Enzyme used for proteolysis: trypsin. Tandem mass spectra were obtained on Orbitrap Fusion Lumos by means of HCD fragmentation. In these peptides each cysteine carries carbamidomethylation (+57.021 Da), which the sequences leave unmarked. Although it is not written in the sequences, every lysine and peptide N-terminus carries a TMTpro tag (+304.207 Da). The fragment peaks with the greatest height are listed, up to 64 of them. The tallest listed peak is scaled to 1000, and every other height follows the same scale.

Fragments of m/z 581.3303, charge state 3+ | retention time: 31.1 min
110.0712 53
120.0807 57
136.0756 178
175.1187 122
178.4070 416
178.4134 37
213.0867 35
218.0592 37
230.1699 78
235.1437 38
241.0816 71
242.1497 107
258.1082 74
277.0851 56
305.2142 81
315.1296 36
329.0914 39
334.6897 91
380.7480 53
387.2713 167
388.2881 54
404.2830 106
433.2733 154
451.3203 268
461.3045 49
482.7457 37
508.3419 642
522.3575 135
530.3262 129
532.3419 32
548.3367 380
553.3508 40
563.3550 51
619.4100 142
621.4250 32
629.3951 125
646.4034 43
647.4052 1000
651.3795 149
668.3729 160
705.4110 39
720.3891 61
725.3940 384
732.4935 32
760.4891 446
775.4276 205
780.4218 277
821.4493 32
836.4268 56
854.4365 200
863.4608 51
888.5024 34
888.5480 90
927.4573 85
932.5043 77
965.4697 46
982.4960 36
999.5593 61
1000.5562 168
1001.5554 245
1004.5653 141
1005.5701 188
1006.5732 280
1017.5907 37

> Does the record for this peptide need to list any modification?
The answer is no.

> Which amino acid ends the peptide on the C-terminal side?
Lysine (K).

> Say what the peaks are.
mz,ion
451.3203,y1
508.3419,y2
668.3729,y3
334.6897,y3++
725.3940,y4
854.4365,y5
982.4960,y6
404.2830,b1
461.3045,b2
548.3367,b3
647.4052,b4
760.4891,b5
888.5480,b6
1017.5907,b7
836.4268,y5-H2O
965.4697,y6-NH3
482.7457,y6-H2O++
530.3262,b3-H2O
629.3951,b4-H2O
1000.5562,b7-NH3
619.4100,a4
732.4935,a5
218.0592,int. GC
242.1497,int. LQ
258.1082,int. QE
315.1296,int. QEG
305.2142,whole tag

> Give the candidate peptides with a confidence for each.
VGSVLQEGCGK - 99%